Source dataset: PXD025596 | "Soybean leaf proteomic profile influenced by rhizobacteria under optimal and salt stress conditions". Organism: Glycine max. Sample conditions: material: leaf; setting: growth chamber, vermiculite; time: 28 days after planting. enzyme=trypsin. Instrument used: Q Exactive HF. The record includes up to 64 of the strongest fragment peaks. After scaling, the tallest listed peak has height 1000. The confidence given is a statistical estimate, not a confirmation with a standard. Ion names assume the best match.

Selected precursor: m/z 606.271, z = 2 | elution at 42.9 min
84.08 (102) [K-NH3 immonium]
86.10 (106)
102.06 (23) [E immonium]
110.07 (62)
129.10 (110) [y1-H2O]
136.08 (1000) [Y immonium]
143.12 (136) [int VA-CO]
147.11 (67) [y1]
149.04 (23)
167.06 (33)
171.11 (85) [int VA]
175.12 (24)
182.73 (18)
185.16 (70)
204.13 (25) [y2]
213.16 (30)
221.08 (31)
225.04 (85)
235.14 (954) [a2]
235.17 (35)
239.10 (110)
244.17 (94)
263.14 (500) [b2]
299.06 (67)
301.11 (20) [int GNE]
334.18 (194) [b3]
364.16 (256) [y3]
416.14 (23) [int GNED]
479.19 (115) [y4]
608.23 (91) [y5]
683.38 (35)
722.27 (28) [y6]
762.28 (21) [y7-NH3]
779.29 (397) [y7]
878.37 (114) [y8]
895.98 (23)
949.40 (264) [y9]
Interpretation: YVAVGNEDC[Carbamidomethyl]GK - 0.99
Modified residues: carbamidomethylation on C9 | Monoisotopic mass: 1210.5288 Da | Share of listed intensity explained: 84% | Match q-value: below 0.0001 | Observed mass: 1210.527 Da | Residues the ladder does not order: Y1-V2